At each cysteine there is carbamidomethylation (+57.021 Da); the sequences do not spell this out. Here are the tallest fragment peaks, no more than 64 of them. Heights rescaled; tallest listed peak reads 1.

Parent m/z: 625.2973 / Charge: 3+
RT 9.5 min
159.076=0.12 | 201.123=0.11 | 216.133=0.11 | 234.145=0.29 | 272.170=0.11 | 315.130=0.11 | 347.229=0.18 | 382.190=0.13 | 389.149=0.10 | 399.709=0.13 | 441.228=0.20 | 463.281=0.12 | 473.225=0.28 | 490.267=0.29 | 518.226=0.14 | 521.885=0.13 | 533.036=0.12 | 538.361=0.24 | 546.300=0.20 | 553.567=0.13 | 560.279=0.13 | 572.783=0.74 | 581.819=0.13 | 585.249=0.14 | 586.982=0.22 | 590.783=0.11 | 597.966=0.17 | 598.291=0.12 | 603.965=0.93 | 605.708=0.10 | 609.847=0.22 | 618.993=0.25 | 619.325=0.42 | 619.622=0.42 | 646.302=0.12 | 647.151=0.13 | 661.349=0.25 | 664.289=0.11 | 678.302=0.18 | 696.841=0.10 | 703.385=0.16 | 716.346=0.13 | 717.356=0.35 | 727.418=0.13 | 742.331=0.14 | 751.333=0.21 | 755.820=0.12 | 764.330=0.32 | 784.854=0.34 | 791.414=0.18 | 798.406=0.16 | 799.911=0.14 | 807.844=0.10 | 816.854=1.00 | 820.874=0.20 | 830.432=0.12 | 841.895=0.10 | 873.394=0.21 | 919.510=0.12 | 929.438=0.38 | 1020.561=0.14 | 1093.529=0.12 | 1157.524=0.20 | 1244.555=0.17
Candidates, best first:
  KIMEQSPDM[+15.9949]HNAEISK (very high)
Error: -0.5 ppm | Explained intensity: 55% | Backbone bonds with an ion: 11 of 15 | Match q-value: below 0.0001 | Stretches of unproven order: E4-Q5, P7-D8, A12-E13, S15-K16
Peak annotations:
816.854 y14++
603.965 precursor-CH4SO+++
619.622 precursor-NH3+++
929.438 b8
717.356 b6
784.854 y14-CH4SO++
764.330 b13++
234.145 y2
473.225 y8++
661.349 y6
873.394 y15++
751.333 y13++
820.874 b14++
441.228 y8-CH4SO++
1157.524 y10
678.302 y12-NH3++
347.229 y3
1244.555 y11
798.406 y7
742.331 y13-H2O++
399.709 y7++
755.820 b13-NH3++
1093.529 y10-CH4SO
216.133 y2-H2O
664.289 b11++
315.130 internal NAE
201.123 internal IS
807.844 y14-H2O++
389.149 internal MEQ

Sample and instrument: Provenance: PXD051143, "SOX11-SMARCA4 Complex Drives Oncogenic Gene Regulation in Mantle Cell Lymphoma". This sample is of Homo sapiens origin. Conditions of this sample: strain: JVM2; material: nuclear protein extract; genotype: BioID2-SOX11 fusion; treatment: doxycycline 0.1 ug/mL and biotin 50 uM; time: 24 h; extract: streptavidin pull-down of biotinylated proteins. Proteins were proteolysed with trypsin. Fragmentation: HCD; instrument: Orbitrap Fusion Lumos.